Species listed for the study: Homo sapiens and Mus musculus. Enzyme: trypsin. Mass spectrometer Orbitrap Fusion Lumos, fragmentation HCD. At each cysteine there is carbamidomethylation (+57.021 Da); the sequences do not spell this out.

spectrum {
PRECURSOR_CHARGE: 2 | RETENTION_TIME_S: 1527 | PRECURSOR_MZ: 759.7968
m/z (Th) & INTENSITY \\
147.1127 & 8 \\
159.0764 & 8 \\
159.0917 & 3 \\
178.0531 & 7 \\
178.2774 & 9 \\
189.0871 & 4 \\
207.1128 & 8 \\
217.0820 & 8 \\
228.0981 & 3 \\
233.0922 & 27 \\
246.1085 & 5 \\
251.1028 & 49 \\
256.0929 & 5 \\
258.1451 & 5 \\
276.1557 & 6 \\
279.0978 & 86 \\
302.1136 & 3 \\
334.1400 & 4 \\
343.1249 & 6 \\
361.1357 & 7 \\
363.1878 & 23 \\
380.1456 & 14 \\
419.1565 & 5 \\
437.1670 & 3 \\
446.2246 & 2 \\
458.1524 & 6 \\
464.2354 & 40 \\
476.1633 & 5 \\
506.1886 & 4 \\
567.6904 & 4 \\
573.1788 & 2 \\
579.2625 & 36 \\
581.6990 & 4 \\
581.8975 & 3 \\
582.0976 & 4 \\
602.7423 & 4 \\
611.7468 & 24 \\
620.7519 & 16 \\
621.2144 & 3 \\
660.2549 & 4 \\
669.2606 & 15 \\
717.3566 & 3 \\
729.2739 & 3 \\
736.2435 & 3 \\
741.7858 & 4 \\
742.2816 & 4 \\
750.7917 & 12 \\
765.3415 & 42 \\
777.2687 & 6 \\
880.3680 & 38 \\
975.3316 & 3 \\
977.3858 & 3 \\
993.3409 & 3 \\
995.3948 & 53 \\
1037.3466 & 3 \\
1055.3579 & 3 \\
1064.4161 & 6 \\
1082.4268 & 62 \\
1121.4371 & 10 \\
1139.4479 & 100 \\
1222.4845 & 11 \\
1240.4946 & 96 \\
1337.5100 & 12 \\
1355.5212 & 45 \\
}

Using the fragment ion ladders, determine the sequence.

With a charge of 2+, the precursor at m/z 759.7968 amounts to 1517.579 Da as a neutral molecule.

Reading the y ions from the C-terminus, with water plus a proton (19.018) as the start:
y1 147.1127: +128.0949 = K
y2 276.1557: +129.0430 = E
y3 363.1878: +87.0321 = S
y4 464.2354: +101.0476 = T
y5 579.2625: +115.0271 = D
y6 765.3415: +186.0790 = W
y7 880.3680: +115.0265 = D
y8 995.3948: +115.0268 = D
y9 1082.4268: +87.0320 = S
y10 1139.4479: +57.0211 = G
y11 1240.4946: +101.0467 = T
y12 1355.5212: +115.0266 = D
Last y ion to whole peptide (MH+): 163.07 = Y

For the b series, read from the N-terminus and start from a proton (1.007):
b2 279.0978: +278.0905 = a gap, perhaps D + Y, or F + M, or M + M(+15.99)
b3 380.1456: +101.0478 = T
b4 437.1670: +57.0214 = G
b 1055.3579: +618.1909 = unidentified residues

YDTGSDDWDTSEK, calculated mass 1517.579 Da, is the peptide that was matched.

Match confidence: 0.99
Annotated peaks: y1 = 147.1127; y2 = 276.1557; y3 = 363.1878; y4 = 464.2354; y5 = 579.2625; y6 = 765.3415; y7 = 880.3680; y8 = 995.3948; y9 = 1082.4268; y10 = 1139.4479; y11 = 1240.4946; y11++ = 620.7519; y12 = 1355.5212; b2 = 279.0978; b3 = 380.1456; b4 = 437.1670; b9 = 1055.3579; y2-H2O = 258.1451; y4-H2O = 446.2246; y8-H2O = 977.3858; y9-H2O = 1064.4161; y10-H2O = 1121.4371; y11-H2O = 1222.4845; y11-H2O++ = 611.7468; y12-H2O = 1337.5100; y12-H2O++ = 669.2606; b4-H2O = 419.1565; b5-H2O = 506.1886; b6-H2O = 621.2144; b7-H2O = 736.2435; b9-H2O = 1037.3466; a2 = 251.1028; parent-H2O++ = 750.7917; TG internal = 159.0764; TS internal = 189.0871; DT internal = 217.0820; TGS-H2O internal = 228.0981; TGS internal = 246.1085; DW internal = 302.1136; DTGS internal = 361.1357; immonium W = 159.0917